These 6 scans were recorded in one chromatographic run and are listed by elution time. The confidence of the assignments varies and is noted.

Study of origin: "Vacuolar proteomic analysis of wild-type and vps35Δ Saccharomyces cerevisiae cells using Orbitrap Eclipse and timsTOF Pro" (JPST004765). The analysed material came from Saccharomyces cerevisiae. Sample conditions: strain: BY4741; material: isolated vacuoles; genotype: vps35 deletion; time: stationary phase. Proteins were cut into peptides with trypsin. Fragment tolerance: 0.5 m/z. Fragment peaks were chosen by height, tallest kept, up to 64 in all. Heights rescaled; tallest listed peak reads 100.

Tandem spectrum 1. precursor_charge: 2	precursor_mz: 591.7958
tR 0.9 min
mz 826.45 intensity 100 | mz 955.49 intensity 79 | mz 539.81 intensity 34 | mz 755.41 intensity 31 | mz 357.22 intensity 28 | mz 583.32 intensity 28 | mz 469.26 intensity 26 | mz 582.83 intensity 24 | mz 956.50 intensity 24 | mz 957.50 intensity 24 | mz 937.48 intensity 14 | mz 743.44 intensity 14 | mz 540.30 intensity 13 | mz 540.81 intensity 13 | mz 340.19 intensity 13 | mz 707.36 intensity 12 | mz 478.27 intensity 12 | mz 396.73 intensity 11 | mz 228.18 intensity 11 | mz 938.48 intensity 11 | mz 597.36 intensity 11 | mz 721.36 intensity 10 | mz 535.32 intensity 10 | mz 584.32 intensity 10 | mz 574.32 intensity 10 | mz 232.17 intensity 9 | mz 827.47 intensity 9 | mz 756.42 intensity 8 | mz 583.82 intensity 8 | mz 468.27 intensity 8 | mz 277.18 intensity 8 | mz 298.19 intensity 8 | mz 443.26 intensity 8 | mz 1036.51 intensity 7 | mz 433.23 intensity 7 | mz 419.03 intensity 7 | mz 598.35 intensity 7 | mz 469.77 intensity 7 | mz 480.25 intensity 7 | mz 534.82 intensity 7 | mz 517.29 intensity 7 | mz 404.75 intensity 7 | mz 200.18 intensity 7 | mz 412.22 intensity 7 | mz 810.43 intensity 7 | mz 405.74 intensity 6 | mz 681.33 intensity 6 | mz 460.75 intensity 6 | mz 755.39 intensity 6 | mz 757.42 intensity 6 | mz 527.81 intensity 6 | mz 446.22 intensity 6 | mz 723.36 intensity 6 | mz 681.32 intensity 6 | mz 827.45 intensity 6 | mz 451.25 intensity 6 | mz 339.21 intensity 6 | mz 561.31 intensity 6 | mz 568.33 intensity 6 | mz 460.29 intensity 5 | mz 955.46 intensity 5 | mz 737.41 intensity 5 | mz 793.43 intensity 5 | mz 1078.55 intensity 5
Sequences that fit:
1) NLEAGTHANQK: 0.99
Bond coverage: 7 of 10
Marked peaks: 460.29 is y4; 597.36 is y5; 755.41 is y7; 826.45 is y8; 955.49 is y9; 478.27 is y9++; 534.82 is y10++; 228.18 is b2; 357.22 is b3; 723.36 is b7; 1036.51 is b10; 443.26 is y4-NH3; 681.33 is y6-NH3; 737.41 is y7-H2O; 937.48 is y9-H2O; 469.26 is y9-H2O++; 339.21 is b3-H2O; 340.19 is b3-NH3; 468.27 is b5-NH3; 568.33 is b6-H2O; 200.18 is a2; 582.83 is p-H2O++; 756.42 is y7 M+1; 827.45 is y8 M+1; 956.50 is y9 M+1

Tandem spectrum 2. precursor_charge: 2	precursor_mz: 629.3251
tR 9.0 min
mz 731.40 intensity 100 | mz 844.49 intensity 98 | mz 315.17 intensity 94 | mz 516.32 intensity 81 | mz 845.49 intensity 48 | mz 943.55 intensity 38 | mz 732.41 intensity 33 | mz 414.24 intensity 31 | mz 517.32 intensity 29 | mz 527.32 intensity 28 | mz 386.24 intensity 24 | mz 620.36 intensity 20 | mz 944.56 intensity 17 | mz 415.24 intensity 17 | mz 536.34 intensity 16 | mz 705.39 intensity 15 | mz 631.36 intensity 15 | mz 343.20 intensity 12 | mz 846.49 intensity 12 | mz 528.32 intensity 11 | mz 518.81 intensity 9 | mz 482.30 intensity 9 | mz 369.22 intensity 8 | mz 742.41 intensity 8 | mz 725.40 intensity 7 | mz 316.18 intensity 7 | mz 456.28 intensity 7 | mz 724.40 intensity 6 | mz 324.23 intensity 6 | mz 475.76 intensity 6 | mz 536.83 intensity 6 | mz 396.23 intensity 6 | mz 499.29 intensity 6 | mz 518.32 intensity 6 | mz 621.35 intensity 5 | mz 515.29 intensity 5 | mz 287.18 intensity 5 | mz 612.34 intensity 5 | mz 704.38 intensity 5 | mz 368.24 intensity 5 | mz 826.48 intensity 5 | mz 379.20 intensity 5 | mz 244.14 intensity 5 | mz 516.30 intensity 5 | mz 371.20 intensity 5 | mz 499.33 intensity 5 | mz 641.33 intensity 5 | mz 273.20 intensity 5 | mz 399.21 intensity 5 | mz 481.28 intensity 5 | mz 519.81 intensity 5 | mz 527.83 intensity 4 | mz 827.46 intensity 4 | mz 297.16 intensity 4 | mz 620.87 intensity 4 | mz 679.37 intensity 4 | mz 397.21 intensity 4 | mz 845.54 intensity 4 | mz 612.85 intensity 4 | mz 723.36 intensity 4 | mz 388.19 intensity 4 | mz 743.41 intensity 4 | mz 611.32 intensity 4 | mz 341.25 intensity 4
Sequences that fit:
1) ADQVLTNPNTGK: 0.90
Bond coverage: 5 of 11
Marked peaks: 516.32 is y5; 731.40 is y7; 844.49 is y8; 943.55 is y9; 536.34 is y10++; 315.17 is b3; 414.24 is b4; 527.32 is b5; 742.41 is b7; 612.34 is y6-H2O; 826.48 is y8-H2O; 297.16 is b3-H2O; 396.23 is b4-H2O; 611.32 is b6-NH3; 724.40 is b7-H2O; 725.40 is b7-NH3; 386.24 is a4; 620.36 is p-H2O++; 517.32 is y5 M+1; 732.41 is y7 M+1; 743.41 is b7 M+1; 845.49 is y8 M+1; 944.56 is y9 M+1

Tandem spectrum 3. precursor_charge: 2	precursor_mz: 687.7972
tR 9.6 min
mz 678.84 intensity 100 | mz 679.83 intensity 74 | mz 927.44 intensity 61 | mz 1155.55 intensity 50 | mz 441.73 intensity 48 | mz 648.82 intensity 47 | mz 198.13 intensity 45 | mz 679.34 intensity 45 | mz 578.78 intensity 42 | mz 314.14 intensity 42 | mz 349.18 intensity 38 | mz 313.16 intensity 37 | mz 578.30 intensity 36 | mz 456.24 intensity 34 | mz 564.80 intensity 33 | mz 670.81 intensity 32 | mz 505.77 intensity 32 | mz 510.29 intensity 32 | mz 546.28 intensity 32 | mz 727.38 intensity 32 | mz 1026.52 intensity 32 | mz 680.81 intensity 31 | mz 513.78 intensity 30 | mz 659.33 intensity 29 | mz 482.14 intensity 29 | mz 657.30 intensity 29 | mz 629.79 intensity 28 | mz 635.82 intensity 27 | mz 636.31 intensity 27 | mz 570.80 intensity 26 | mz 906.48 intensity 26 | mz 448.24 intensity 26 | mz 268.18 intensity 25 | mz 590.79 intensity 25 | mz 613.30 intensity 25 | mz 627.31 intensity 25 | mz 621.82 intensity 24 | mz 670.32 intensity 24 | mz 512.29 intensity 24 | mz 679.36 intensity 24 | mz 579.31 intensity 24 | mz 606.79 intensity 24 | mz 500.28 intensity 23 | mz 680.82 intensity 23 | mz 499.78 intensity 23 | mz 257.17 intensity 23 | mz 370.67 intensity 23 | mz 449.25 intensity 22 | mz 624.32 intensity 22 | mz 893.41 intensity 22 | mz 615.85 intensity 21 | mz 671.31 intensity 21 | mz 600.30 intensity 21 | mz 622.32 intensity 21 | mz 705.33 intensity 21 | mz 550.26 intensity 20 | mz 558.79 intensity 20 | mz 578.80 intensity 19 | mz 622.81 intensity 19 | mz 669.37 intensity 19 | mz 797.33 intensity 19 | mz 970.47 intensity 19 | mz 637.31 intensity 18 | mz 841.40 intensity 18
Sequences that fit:
1) GQAEEHAGFVENS: 0.40
Marked peaks: 349.18 is y3; 448.24 is y4; 659.33 is y12++; 257.17 is b3; 927.44 is b9; 1026.52 is b10; 1155.55 is b11; 578.30 is b11++ or y5-NH3; 705.33 is b7-H2O or y7-H2O; 678.84 is p-H2O++

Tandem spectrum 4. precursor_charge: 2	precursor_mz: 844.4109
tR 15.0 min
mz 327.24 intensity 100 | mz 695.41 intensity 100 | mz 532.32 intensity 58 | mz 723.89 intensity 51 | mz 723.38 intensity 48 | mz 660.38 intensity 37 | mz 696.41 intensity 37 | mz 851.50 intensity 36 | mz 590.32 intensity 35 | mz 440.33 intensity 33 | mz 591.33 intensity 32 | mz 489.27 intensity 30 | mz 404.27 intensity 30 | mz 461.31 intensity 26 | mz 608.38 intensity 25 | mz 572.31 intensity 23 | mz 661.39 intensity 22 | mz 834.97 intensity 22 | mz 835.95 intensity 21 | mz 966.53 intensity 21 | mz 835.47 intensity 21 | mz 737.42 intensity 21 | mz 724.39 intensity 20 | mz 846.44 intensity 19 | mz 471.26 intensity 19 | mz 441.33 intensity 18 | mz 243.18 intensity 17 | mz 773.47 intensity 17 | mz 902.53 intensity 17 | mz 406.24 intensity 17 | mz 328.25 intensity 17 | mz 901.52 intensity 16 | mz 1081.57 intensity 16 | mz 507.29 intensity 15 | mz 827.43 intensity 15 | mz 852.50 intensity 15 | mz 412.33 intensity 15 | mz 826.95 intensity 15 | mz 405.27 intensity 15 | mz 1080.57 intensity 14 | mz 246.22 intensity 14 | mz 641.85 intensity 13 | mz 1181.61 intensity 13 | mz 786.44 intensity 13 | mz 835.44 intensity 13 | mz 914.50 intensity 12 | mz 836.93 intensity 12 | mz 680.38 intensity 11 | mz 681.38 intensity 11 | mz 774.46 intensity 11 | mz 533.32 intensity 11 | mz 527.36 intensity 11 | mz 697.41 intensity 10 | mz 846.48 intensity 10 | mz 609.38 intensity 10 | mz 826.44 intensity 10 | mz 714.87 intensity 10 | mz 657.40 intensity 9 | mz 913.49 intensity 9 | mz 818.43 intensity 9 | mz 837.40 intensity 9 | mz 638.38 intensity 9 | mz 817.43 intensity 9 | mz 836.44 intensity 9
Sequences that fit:
1) EIYTTNDGVSFSQVK: 0.99
Bond coverage: 8 of 14
Marked peaks: 246.22 is y2; 461.31 is y4; 695.41 is y6; 851.50 is y8; 966.53 is y9; 1181.61 is y11; 641.85 is y12++; 723.38 is y13++; 243.18 is b2; 406.24 is b3; 507.29 is b4; 837.40 is b7; 489.27 is b4-H2O; 590.32 is b5-H2O; 608.38 is y5 or b5; 1080.57 is y10 or b10; 835.47 is p-H2O++; 696.41 is y6 M+1; 852.50 is y8 M+1

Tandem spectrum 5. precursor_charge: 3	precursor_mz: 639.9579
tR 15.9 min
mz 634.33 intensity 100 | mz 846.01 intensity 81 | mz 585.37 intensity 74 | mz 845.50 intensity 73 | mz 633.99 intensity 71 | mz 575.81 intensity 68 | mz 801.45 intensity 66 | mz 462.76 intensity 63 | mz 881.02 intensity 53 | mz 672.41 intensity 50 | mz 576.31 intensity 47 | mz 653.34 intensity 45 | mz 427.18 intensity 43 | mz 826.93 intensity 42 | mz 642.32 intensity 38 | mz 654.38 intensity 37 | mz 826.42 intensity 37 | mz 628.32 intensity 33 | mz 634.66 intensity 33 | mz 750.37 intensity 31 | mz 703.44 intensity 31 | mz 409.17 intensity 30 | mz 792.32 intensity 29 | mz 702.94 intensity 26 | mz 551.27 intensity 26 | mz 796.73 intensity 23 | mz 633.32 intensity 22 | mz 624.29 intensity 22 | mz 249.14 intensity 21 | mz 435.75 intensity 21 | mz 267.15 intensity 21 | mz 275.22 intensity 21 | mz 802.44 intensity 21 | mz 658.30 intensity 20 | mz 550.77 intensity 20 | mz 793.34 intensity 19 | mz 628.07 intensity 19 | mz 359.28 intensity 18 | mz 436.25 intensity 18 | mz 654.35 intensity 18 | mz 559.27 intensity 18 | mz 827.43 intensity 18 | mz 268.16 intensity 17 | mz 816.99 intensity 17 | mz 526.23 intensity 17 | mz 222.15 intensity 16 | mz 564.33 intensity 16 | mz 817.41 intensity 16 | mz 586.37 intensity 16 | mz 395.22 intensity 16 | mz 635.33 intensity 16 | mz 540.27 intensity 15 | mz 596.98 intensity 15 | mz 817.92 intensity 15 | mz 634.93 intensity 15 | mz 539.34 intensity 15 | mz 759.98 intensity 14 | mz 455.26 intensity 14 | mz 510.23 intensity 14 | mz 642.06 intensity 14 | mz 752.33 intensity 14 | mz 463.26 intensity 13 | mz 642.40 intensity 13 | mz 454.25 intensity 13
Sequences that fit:
1) EHC(cam)LIDPEVESPELAR with an aluminium ion in place of three protons (+23.958 Da); the site is not settled: 0.90
Marked peaks: 359.28 is y3; 585.37 is y5; 672.41 is y6; 801.45 is y7; 575.81 is y10++; 633.32 is y11++; 826.42 is y14++; 267.15 is b2; 427.18 is b3; 540.27 is b4; 653.34 is b5; 559.27 is b9++; 249.14 is b2-H2O; 409.17 is b3-H2O; 750.37 is b6-H2O; 658.30 is b11-H2O++; 634.33 is p-H2O+++; 586.37 is y5 M+1; 802.44 is y7 M+1

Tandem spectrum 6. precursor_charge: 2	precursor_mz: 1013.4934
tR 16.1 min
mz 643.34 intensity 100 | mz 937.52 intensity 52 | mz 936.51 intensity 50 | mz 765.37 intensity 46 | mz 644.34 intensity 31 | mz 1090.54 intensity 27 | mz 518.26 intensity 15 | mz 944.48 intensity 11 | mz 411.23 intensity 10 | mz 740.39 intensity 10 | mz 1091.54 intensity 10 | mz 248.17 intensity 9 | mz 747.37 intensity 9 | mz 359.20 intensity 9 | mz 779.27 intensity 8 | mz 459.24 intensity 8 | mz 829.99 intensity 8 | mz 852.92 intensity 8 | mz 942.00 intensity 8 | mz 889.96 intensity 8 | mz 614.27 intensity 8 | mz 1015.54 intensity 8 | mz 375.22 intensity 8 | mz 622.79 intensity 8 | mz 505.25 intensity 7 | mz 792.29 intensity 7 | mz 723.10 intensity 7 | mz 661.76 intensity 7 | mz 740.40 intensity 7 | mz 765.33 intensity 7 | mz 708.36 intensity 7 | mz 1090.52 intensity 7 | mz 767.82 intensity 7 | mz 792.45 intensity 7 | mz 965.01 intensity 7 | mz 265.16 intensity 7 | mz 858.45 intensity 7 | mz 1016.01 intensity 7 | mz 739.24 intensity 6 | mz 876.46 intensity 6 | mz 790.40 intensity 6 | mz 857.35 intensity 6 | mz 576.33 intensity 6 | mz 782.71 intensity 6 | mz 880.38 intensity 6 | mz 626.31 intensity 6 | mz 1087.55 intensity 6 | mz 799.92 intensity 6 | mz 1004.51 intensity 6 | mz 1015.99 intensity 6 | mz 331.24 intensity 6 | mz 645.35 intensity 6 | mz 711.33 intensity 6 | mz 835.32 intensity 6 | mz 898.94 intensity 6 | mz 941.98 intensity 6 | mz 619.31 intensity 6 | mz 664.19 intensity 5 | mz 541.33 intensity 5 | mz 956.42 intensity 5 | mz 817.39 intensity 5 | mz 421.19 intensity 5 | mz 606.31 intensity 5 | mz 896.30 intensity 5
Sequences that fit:
1) DKN(deam)GQVPPVPEVPQEYTQ: 0.40
Marked peaks: 248.17 is y2; 411.23 is y3; 765.37 is y6; 1090.54 is y9; 359.20 is b3; 643.34 is b6; 740.39 is b7; 936.51 is b9; 889.96 is b16++; 747.37 is y6-H2O; 626.31 is b6-NH3; 1015.54 is b10-H2O; 331.24 is a3; 1004.51 is p-H2O++; 644.34 is b6 M+1; 1091.54 is y9 M+1